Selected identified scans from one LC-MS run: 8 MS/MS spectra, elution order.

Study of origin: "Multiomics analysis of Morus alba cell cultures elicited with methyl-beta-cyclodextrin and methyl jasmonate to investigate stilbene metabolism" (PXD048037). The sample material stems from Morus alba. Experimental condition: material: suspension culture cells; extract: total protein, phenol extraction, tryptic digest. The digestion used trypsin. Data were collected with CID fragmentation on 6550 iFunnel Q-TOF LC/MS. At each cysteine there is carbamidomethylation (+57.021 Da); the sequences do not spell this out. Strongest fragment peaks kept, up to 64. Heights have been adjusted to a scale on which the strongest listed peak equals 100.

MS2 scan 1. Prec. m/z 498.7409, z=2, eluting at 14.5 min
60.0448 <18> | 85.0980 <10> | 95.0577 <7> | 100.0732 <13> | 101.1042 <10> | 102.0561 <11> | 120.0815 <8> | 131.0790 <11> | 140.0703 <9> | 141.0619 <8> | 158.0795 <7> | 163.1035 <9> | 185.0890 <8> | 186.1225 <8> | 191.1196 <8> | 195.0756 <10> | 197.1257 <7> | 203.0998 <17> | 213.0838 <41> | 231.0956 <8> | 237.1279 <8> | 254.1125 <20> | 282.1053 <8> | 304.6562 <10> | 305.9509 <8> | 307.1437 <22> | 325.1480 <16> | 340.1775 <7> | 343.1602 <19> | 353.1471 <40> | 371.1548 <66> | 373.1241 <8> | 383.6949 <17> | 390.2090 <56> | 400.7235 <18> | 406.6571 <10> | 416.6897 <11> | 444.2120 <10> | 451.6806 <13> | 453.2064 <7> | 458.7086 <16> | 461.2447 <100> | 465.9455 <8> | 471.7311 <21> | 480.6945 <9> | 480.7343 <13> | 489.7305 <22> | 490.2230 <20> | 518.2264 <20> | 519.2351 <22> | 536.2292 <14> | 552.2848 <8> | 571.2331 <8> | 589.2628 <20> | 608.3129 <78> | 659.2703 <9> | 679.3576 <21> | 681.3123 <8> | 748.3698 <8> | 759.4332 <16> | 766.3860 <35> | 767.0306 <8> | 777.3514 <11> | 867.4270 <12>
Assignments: [(390.21, "y3"), (461.24, "y4"), (608.31, "y5"), (304.66, "y5++"), (679.36, "y6"), (340.18, "y6++"), (766.39, "y7"), (383.69, "y7++"), (867.43, "y8"), (231.10, "b2"), (536.23, "b5"), (444.21, "y4-NH3"), (748.37, "y7-H2O"), (213.08, "b2-H2O"), (371.15, "b4-H2O"), (518.23, "b5-H2O"), (589.26, "b6-H2O"), (102.06, "a1"), (203.10, "a2"), (489.73, "p-H2O++"), (490.22, "p-NH3++"), (60.04, "imm S"), (120.08, "imm F")]
Candidate peptides:
- ETSAFANTR (prob. 0.99)
Mods: none; Precursor mass error: +0.0 ppm; Matched intensity: 56%; Bonds covered: 6 of 8; Neutral mass: 995.467 Da

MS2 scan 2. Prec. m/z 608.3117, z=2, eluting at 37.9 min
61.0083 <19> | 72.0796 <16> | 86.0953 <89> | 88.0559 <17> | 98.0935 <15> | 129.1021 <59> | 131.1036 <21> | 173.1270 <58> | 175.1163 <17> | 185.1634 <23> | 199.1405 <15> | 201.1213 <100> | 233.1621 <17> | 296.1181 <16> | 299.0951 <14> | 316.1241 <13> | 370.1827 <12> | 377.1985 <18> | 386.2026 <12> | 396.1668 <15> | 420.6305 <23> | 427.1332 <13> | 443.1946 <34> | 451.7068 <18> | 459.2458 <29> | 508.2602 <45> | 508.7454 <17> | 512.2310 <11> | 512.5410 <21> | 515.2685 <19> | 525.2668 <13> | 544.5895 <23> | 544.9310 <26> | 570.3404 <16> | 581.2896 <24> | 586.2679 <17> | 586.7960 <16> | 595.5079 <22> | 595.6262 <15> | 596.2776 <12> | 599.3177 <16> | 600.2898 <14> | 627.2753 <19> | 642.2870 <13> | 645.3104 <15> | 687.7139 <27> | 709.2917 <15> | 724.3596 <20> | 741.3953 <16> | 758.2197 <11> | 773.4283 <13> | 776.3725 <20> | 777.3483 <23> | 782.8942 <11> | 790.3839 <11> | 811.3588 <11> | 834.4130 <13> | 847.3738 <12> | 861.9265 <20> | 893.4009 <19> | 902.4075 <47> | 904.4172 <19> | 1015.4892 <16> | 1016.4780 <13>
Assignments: [(175.12, "y1"), (459.25, "y3"), (645.31, "y5"), (902.41, "y7"), (451.71, "y7++"), (1015.49, "y8"), (508.26, "y8++"), (201.12, "b2"), (443.19, "y7-NH3++"), (173.13, "a2"), (86.10, "imm L/I")]
Candidate peptides:
- SLLQEGEFHR (prob. 0.95)
Mods: none; Precursor mass error: +3.7 ppm; Matched intensity: 34%; Bonds covered: 5 of 9; Neutral mass: 1214.609 Da

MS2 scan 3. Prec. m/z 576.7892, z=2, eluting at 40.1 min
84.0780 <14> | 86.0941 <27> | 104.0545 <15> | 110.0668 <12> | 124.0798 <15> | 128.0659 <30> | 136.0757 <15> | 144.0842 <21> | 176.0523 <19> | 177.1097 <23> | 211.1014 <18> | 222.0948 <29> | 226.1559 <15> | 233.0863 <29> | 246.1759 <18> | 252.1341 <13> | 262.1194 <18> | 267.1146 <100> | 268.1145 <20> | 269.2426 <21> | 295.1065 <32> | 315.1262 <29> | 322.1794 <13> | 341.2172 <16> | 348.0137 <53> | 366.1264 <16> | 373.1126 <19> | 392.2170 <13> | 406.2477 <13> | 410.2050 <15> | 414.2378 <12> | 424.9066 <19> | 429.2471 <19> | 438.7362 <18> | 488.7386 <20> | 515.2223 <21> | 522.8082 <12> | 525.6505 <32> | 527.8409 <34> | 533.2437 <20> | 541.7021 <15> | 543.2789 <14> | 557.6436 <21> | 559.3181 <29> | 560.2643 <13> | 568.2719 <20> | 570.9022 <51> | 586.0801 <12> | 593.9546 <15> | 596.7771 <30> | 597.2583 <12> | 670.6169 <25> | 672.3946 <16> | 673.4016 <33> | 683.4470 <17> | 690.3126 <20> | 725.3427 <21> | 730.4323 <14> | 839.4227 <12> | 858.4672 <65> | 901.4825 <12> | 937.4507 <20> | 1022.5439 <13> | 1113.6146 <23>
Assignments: [(559.32, "y5"), (672.39, "y6"), (858.47, "y8"), (295.11, "b2"), (414.24, "y4-NH3"), (392.22, "y7-H2O++"), (267.11, "a2"), (568.27, "p-NH3++"), (86.09, "imm L/I"), (104.05, "imm M"), (136.08, "imm Y")]
Candidate peptides:
- MYGELQGLNK (prob. 0.90)
Mods: none; Precursor mass error: -0.6 ppm; Matched intensity: 24%; Bonds covered: 3 of 9; Neutral mass: 1151.564 Da

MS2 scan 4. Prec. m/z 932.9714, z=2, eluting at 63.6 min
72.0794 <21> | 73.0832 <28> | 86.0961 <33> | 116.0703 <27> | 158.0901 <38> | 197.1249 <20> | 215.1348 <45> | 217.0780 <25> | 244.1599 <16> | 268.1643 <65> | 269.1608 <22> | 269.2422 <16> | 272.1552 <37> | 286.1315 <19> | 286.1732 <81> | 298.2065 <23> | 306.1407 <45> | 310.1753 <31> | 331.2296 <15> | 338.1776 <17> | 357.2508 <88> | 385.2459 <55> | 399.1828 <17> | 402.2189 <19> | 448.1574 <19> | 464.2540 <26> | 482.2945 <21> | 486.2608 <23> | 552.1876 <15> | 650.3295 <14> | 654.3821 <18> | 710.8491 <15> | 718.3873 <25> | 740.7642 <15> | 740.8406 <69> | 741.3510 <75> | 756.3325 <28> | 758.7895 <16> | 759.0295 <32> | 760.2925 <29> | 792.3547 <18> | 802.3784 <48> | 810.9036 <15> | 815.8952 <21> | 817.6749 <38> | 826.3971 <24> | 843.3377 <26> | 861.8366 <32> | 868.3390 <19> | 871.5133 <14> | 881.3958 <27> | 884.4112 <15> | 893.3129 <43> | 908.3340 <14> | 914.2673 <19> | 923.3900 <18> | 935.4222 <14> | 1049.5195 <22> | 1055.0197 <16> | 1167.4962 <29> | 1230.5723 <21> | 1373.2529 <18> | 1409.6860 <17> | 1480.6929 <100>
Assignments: [(310.18, "y2"), (1480.69, "y13"), (740.84, "y13++"), (215.13, "b2"), (286.17, "b3"), (385.25, "b4"), (482.29, "b5"), (654.38, "b7"), (464.25, "y4-H2O"), (197.12, "b2-H2O"), (268.16, "b3-H2O"), (357.25, "a4"), (72.08, "imm V"), (86.10, "imm L/I")]
Candidate peptides:
- ITAVPATDEEIWGATYK (prob. 0.90)
Mods: none; Precursor mass error: +1.5 ppm; Matched intensity: 36%; Bonds covered: 6 of 16; Neutral mass: 1863.928 Da

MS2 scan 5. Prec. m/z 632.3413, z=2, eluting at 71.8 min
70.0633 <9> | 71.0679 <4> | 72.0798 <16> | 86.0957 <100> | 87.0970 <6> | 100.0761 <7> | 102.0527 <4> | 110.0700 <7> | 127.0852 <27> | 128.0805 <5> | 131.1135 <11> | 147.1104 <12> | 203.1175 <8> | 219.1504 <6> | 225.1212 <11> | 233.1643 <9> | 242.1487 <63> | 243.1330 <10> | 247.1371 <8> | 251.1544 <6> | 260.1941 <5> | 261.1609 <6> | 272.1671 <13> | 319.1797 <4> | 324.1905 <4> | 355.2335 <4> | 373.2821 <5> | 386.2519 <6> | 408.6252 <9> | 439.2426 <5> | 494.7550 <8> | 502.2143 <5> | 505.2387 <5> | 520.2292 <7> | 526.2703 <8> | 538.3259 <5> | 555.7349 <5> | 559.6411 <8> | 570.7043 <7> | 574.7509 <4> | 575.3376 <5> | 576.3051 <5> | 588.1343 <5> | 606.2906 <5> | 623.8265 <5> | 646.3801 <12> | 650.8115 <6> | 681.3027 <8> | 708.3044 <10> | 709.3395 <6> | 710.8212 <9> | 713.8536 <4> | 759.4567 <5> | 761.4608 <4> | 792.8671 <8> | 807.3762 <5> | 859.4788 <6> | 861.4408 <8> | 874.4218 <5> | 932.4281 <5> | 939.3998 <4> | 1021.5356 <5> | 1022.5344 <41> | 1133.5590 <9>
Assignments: [(147.11, "y1"), (260.19, "y2"), (373.28, "y3"), (859.48, "y7"), (1022.53, "y8"), (242.15, "b2"), (520.23, "b4"), (1133.56, "y9-NH3"), (225.12, "b2-NH3"), (623.83, "p-NH3++"), (243.13, "int. LE"), (86.10, "imm L/I")]
Candidate peptides:
- IQYDLEELIK (prob. 0.90)
Mods: none; Precursor mass error: -6.1 ppm; Matched intensity: 43%; Bonds covered: 6 of 9; Neutral mass: 1262.668 Da

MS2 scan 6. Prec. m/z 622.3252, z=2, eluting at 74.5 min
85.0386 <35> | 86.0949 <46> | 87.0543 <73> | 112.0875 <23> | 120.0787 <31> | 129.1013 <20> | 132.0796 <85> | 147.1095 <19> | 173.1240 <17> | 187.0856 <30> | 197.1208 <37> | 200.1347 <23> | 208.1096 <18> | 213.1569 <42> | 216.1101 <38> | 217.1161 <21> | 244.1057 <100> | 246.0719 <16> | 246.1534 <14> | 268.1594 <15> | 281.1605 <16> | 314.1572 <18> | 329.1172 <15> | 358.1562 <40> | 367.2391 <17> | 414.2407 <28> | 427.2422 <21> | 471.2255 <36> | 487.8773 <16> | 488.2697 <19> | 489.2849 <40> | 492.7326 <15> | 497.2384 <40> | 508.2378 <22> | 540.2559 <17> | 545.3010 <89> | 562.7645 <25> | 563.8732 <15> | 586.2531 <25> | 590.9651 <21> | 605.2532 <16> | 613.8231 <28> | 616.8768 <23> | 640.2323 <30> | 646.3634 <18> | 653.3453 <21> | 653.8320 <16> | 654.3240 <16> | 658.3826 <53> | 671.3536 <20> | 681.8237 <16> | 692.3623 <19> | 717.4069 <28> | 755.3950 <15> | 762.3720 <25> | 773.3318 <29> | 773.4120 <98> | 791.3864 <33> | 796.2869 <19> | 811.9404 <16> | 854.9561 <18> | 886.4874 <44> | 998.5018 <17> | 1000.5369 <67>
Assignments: [(246.15, "y2"), (488.27, "y4"), (545.30, "y5"), (658.38, "y6"), (773.41, "y7"), (886.49, "y8"), (1000.54, "y9"), (244.11, "b2"), (358.16, "b3"), (471.23, "b4"), (586.25, "b5"), (998.50, "b9"), (755.40, "y7-H2O"), (216.11, "a2"), (86.09, "imm L/I"), (87.05, "imm N"), (112.09, "imm R-NH3")]
Candidate peptides:
- GWNLDLGELAR (prob. 0.99)
Mods: none; Precursor mass error: +0.1 ppm; Matched intensity: 41%; Bonds covered: 7 of 10; Neutral mass: 1242.636 Da

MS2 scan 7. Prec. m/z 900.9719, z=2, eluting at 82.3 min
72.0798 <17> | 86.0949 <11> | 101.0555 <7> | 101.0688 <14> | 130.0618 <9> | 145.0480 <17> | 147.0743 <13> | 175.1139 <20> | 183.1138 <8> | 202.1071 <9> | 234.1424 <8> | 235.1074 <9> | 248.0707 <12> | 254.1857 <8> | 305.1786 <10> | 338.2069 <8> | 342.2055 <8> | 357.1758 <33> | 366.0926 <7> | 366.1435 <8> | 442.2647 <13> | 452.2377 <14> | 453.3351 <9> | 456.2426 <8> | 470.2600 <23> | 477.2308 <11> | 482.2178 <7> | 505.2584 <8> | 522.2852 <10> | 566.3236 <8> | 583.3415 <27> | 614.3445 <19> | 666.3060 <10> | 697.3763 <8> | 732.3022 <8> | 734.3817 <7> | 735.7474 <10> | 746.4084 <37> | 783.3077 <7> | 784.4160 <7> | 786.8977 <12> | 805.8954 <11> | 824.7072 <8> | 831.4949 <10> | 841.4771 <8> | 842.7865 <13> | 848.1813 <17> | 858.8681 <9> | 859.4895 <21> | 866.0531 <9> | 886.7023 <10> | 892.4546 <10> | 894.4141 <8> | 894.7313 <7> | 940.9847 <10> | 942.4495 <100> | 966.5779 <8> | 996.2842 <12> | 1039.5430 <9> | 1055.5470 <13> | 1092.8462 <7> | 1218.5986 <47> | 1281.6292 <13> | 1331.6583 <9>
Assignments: [(732.30, "y6"), (942.45, "y8"), (1055.55, "y9"), (1218.60, "y10"), (357.18, "b3"), (470.26, "b4"), (583.34, "b5"), (746.41, "b6"), (859.49, "b7"), (566.32, "b5-NH3"), (841.48, "b7-H2O"), (442.26, "a4"), (831.49, "a7"), (892.45, "p-NH3++"), (86.09, "imm L/I")]
Candidate peptides:
- LDQLIYIPLPDEESR (prob. 0.90)
Mods: none; Precursor mass error: -0.7 ppm; Matched intensity: 43%; Bonds covered: 6 of 14; Neutral mass: 1799.929 Da

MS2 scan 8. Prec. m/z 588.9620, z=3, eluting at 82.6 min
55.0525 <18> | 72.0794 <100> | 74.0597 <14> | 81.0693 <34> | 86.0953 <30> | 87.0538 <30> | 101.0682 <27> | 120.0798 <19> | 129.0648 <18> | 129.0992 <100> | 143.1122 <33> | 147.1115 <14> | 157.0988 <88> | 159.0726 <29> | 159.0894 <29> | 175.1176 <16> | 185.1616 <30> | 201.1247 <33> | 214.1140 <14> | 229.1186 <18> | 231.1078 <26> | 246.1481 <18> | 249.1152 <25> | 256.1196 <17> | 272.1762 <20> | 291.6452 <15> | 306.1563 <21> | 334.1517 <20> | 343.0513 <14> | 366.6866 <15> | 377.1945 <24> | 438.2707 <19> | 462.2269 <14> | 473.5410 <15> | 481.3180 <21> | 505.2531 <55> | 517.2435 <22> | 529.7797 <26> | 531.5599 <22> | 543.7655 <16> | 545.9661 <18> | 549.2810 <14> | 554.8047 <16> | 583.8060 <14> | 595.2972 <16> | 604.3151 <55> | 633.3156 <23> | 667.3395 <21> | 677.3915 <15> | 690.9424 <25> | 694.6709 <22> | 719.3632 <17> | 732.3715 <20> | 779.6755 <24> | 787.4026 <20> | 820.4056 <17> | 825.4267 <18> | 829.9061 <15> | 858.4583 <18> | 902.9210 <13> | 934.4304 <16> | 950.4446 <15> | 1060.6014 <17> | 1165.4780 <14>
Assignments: [(175.12, "y1"), (306.16, "y2"), (377.19, "y3"), (505.25, "y4"), (604.32, "y5"), (719.36, "y6"), (820.41, "y7"), (934.43, "y8"), (157.10, "b2"), (732.37, "b6"), (72.08, "imm V"), (74.06, "imm T"), (86.10, "imm L/I"), (87.05, "imm N"), (120.08, "imm F"), (159.09, "imm W")]
Candidate peptides:
- GVEFWIVNTDVQAMR (prob. 0.99)
Mods: none; Precursor mass error: -1.3 ppm; Matched intensity: 35%; Bonds covered: 10 of 14; Neutral mass: 1763.864 Da